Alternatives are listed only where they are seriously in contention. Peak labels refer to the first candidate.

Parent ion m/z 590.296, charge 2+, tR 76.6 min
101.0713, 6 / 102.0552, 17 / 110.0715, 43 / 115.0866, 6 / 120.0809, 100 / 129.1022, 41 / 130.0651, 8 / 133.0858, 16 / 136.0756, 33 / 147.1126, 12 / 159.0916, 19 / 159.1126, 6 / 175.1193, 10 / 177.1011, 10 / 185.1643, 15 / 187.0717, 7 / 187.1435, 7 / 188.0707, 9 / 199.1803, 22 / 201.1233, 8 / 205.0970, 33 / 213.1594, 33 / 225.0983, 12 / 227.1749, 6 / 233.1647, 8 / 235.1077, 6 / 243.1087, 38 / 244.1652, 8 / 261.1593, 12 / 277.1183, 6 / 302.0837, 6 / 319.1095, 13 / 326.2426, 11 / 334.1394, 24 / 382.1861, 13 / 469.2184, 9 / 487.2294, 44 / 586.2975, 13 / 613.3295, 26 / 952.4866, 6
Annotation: 102.06 -> immonium E; 110.07 -> immonium H; 120.08 -> immonium F; 177.10 -> a2; 185.16 -> internal LV-CO; 187.07 -> internal GE; 205.10 -> b2; 213.16 -> internal LV; 225.10 -> y2-H2O; 233.16 -> internal FL-CO; 243.11 -> y2; 261.16 -> internal FL; 277.12 -> internal EF; 334.14 -> b3; 382.19 -> internal PFH; 469.22 -> y4-H2O; 487.23 -> y4; 586.30 -> y5
Shortlist:
  FGEFLVPFHS (near certain, 99%)
Mods: none
Monoisotopic mass: 1178.5760 Da
Matched intensity: 61%
Bonds covered: 5 of 9
From protein: Cullin-associated NEDD8-dissociated protein 1 (Cand1, Q9VKY2)
Neutral mass: 1178.577 Da
Specificity: one end was not made by the enzyme
Residues the ladder does not order: F1-G2, F4-L5, P7-F8, H9-S10

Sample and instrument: The biological material was derived from Drosophila melanogaster. Digestion: trypsin. Fragmentation was carried out by HCD, with Q Exactive as the instrument.